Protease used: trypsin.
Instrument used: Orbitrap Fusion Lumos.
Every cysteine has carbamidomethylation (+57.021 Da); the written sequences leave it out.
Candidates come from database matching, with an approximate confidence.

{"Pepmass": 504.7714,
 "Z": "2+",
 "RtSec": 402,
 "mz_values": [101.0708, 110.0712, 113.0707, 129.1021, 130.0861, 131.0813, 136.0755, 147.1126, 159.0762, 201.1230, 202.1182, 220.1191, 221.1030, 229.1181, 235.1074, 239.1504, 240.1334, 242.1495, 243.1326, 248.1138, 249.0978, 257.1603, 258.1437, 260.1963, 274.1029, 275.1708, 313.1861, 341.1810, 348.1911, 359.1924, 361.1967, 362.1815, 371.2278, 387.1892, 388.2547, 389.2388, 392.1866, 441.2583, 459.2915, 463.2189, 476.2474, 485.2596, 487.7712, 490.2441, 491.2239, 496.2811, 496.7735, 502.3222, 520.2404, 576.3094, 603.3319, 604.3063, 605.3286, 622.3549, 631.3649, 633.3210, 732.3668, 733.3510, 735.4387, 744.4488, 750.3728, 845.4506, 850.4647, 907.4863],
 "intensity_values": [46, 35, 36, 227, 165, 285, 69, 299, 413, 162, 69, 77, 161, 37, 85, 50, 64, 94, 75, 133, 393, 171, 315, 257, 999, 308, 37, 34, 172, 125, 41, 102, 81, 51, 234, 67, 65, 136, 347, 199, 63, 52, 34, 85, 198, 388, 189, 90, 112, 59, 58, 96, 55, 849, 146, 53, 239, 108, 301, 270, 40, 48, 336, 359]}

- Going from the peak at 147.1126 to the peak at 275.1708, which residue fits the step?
  Delta = 128.0582; match: glutamine (Q) (residue mass 128.0586).

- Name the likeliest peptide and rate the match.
  TGDIYAIQK (very high, 99%)

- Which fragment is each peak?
  101.0708 -> imm. Q, 129.1021 -> y(1)-H2O, 130.0861 -> y(1)-NH3, 131.0813 -> a(2), 136.0755 -> imm. Y, 147.1126 -> y(1), 159.0762 -> b(2), 201.1230 -> internal-DI-CO, 229.1181 -> internal-DI, 235.1074 -> internal-YA, 242.1495 -> internal-IQ, 257.1603 -> y(2)-H2O, 258.1437 -> y(2)-NH3, 274.1029 -> b(3), 275.1708 -> y(2), 313.1861 -> internal-AIQ, 348.1911 -> internal-IYA, 359.1924 -> a(4), 371.2278 -> y(3)-NH3, 387.1892 -> b(4), 388.2547 -> y(3), 459.2915 -> y(4), 463.2189 -> internal-DIYA, 476.2474 -> internal-YAIQ, 605.3286 -> y(5)-NH3, 622.3549 -> y(5), 735.4387 -> y(6), 850.4647 -> y(7), 907.4863 -> y(8)
Apparently also in the isolation window: QHLEIELK (2+), giving 260.1963 -> y(2), 389.2388 -> y(3), 502.3222 -> y(4), 631.3649 -> y(5), 744.4488 -> y(6), 750.3728 -> b(6)